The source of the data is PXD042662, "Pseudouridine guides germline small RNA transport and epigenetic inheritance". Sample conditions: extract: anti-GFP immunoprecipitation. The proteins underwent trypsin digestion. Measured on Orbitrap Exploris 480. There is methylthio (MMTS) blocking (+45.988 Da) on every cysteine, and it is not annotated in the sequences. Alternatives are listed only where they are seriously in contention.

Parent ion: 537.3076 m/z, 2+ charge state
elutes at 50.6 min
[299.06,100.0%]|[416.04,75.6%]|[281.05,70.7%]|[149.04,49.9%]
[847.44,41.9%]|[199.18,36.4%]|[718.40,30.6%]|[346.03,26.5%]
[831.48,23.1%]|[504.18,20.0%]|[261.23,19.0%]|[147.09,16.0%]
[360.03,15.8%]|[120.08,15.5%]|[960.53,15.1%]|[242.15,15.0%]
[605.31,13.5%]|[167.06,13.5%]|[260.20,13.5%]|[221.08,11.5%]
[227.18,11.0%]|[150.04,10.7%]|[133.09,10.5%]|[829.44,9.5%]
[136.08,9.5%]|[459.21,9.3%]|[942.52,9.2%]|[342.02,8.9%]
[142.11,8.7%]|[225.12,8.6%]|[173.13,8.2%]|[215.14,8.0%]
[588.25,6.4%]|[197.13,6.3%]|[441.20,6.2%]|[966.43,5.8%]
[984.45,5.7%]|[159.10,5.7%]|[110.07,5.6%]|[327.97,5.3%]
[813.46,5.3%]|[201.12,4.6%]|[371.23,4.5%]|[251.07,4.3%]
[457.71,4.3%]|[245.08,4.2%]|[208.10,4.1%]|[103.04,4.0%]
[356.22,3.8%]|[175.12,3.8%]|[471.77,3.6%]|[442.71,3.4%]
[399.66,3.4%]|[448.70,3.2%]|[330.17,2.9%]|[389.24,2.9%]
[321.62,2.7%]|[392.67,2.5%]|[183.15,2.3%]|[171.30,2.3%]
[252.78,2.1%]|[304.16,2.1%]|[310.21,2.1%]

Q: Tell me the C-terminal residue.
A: That is lysine (K).

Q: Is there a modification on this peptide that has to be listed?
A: No modification to report.

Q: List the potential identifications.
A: ILEITDELK - 0.99

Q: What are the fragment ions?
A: [(260.20, "y2"), (389.24, "y3"), (605.31, "y5"), (718.40, "y6"), (847.44, "y7"), (960.53, "y8"), (227.18, "b2"), (356.22, "b3"), (371.23, "y3-H2O"), (829.44, "y7-H2O"), (942.52, "y8-H2O"), (471.77, "y8-H2O++"), (199.18, "a2"), (459.21, "internal EITD")]

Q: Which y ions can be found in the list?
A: y2, y3, y5, y6, y7 and y8.

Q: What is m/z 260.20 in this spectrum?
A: The peak at m/z 260.20 is y2: the last 2 residues (LK), charge 1+.